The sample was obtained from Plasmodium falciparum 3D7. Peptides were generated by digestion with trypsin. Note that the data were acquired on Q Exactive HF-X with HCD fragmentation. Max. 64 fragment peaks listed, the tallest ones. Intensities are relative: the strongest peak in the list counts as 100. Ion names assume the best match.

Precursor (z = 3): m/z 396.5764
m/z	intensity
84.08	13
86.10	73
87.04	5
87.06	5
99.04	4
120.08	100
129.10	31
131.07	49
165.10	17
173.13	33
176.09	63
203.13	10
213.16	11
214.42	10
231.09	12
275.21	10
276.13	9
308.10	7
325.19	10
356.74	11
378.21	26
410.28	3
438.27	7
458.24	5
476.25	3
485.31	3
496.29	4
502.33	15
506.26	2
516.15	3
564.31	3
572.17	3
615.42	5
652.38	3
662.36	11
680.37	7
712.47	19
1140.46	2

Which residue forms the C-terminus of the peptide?
It is lysine (K).

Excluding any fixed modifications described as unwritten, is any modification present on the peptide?
No, none to report.

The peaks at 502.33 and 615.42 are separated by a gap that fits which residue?
Observed difference: 113.09. Matching residue: leucine or isoleucine (L/I). Residue mass: 113.08.

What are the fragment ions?
y2 +KK: 275.21
y4 +NI: 502.33
y5 +I: 615.42
y6 +P: 712.47
y6++: 356.74
b2 +FQ: 276.13
b4 +SI: 476.25
y1-H2O: 129.10
y4-NH3: 485.31
b4-H2O: 458.24
internal PIN: 325.19
internal IPIN: 438.27
imm. K-NH3: 84.08
imm. L/I: 86.10
imm. N: 87.06
imm. F: 120.08

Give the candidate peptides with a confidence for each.
  FQSIPINIKK (prob. 99%)

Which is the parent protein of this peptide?
Replication factor C subunit 2, putative (PF3D7_0218000, O96260), residues 168 to 177.

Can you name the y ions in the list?
y2, y4, y5 and y6.

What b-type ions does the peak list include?
b2 and b4.

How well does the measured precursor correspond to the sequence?
The computed m/z is 396.5764; the error is therefore 0.0 ppm.